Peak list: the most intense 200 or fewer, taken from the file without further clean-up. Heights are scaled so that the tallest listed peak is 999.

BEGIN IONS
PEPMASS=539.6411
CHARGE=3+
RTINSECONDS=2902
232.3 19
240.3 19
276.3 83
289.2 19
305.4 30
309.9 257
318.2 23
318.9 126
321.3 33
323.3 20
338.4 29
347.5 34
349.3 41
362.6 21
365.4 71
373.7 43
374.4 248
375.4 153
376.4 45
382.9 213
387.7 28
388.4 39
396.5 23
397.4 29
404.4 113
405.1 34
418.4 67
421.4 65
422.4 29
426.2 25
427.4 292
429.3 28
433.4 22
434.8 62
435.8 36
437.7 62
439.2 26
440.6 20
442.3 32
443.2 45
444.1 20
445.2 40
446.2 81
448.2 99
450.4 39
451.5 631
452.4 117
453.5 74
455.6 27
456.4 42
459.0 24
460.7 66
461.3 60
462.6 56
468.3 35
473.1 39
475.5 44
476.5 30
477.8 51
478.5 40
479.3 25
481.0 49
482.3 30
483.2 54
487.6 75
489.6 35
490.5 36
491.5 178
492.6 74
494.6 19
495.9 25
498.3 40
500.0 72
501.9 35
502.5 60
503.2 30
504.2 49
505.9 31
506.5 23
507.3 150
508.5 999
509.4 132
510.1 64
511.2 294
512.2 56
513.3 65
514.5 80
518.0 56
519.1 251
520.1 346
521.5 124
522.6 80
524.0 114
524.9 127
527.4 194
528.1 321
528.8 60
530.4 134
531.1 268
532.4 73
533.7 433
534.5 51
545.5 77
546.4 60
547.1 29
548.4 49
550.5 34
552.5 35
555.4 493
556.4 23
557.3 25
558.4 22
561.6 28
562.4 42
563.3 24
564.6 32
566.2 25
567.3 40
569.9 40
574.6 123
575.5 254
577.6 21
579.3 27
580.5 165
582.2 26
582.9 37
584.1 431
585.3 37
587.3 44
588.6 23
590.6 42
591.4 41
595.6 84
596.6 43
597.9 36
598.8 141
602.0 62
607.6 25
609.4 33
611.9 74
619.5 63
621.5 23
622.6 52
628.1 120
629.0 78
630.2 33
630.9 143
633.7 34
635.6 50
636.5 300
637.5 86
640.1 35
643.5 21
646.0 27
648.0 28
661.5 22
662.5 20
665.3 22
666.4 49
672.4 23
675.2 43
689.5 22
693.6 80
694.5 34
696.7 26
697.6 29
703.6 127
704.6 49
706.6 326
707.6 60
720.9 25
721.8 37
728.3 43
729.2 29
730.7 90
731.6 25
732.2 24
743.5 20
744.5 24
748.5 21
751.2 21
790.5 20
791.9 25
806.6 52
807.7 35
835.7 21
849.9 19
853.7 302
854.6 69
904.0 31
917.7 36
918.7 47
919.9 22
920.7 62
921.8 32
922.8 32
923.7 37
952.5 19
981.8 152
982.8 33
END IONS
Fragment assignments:
| m/z | ion |
|---|---|
| 451.5 | y1 +K[+304.2071] |
| 508.5 | y2 +G |
| 636.5 | y3 +Q |
| 382.9 | y4^2 +Q |
| 421.4 | b4 |
| 706.6 | b7 +VDA |
| 853.7 | b8 +F |
| 427.4 | b8^2 |
| 981.8 | b9 +Q |
| 555.4 | b10^2 +Q |
| 584.1 | b11^2 +G |
| 533.7 | precursor-18^3 |
| 452.4 | y1 iso1 |
| 509.4 | y2 iso1 |
| 637.5 | y3 iso1 |
| 707.6 | b7 iso1 |
| 854.6 | b8 iso1 |
What it could be: {"HLGIVDAFQQGK[+304.2071]": 0.98}
Modified residues: a TMTpro tag on K12 | Elemental formula: C67[13C]7H118N18[15N]2O20 | Bonds covered: 6 of 11 | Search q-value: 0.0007 | Species: Homo sapiens | Measured neutral mass: 1615.901 Da

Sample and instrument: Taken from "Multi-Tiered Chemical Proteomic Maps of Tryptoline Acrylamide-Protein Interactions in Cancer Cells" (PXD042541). Species: Homo sapiens. Sample details: strain: Ramos; material: cells. Peptides were generated by digestion with trypsin. Fragmented by CID. Fragments were measured at unit resolution, so match them within 0.5 m/z.